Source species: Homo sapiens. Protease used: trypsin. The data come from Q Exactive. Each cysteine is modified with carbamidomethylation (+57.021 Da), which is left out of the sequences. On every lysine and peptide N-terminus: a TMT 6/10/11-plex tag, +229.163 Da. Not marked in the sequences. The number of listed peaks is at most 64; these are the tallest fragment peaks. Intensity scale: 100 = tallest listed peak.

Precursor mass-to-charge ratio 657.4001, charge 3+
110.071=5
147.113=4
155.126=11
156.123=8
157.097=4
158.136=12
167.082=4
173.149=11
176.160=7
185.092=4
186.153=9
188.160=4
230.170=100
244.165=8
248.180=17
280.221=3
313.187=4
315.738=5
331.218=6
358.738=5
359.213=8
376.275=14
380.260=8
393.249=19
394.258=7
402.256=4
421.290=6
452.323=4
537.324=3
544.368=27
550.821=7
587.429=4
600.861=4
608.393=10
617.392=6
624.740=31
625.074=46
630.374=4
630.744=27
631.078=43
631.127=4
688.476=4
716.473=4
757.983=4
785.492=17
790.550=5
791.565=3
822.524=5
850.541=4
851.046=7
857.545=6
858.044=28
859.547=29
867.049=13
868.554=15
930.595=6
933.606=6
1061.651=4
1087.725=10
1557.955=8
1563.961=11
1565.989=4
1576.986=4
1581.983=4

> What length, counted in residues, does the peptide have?
The peptide is 9 residues long.

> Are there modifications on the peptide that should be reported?
Yes. Reportable: phosphorylation on S3.

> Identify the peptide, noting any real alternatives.
  EKS(ph)PSLGKK (confidence 99%)

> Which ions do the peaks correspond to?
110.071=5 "none"
147.113=4 "none"
155.126=11 "none"
156.123=8 "none"
157.097=4 "none"
158.136=12 "none"
167.082=4 "none"
173.149=11 "none"
176.160=7 "none"
185.092=4 "none"
186.153=9 "none"
188.160=4 "none"
230.170=100 "intact tag"
244.165=8 "none"
248.180=17 "none"
280.221=3 "none"
313.187=4 "none"
315.738=5 "none"
331.218=6 "a1"
358.738=5 "b2 2+"
359.213=8 "b1"
376.275=14 "y1"
380.260=8 "none"
393.249=19 "b3-H3PO4 2+"
394.258=7 "none"
402.256=4 "none"
421.290=6 "none"
452.323=4 "y4 2+"
537.324=3 "none"
544.368=27 "y6 2+"
550.821=7 "none"
587.429=4 "none"
600.861=4 "none"
608.393=10 "none"
617.392=6 "none"
624.740=31 "prec-H3PO4 3+"
625.074=46 "prec-H3PO4 3+ M+1"
630.374=4 "none"
630.744=27 "none"
631.078=43 "none"
631.127=4 "none"
688.476=4 "a2"
716.473=4 "b2"
757.983=4 "none"
785.492=17 "b3-H3PO4"
790.550=5 "y3"
791.565=3 "none"
822.524=5 "none"
850.541=4 "none"
851.046=7 "none"
857.545=6 "none"
858.044=28 "none"
859.547=29 "none"
867.049=13 "none"
868.554=15 "none"
930.595=6 "none"
933.606=6 "none"
1061.651=4 "none"
1087.725=10 "y6"
1557.955=8 "none"
1563.961=11 "none"
1565.989=4 "none"
1576.986=4 "none"
1581.983=4 "none"

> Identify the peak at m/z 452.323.
m/z 452.323 is labelled y4 2+, which refers to the last 4 residues (LGKK), charge 2+.